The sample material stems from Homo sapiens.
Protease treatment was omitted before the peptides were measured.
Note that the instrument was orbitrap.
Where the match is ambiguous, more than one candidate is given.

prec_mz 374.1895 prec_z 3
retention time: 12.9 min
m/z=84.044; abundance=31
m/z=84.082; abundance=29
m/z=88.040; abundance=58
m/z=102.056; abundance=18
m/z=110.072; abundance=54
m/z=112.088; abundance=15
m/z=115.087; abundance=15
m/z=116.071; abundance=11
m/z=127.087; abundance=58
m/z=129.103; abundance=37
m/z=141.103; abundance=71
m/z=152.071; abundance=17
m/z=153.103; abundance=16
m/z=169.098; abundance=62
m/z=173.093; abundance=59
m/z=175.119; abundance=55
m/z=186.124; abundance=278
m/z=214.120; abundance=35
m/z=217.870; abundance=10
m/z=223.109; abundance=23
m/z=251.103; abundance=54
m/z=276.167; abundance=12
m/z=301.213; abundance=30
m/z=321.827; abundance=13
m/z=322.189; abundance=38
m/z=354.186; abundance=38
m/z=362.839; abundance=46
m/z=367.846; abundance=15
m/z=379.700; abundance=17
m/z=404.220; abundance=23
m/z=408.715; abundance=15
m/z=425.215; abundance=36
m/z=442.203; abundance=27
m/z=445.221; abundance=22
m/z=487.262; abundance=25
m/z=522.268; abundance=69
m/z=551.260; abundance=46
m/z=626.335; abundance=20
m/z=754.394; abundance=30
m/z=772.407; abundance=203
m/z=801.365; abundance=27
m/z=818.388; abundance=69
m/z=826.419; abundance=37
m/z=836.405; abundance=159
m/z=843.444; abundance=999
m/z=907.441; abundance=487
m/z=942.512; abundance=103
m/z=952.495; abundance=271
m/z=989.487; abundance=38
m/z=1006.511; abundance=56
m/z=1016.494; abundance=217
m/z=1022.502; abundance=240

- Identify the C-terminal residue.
  Arginine [R].

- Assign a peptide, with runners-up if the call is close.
  NVAERM[+15.9949]QTR (0.99)

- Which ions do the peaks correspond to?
  84.044 E-H2O immonium
102.056 E immonium
112.088 R-NH3 immonium
175.119 y1
186.124 a2
214.120 b2
276.167 y2
354.186 y5 2+
445.221 y7-H2O 2+
487.262 y4-CH4SO
551.260 y4
772.407 y6-CH4SO
818.388 y6-H2O
836.405 y6
843.444 y7-CH4SO
907.441 y7
942.512 y8-CH4SO
989.487 y8-NH3
1006.511 y8

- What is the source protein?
  Rab5 GDP/GTP exchange factor (RABGEF1, Q9UJ41), residues 188 to 196.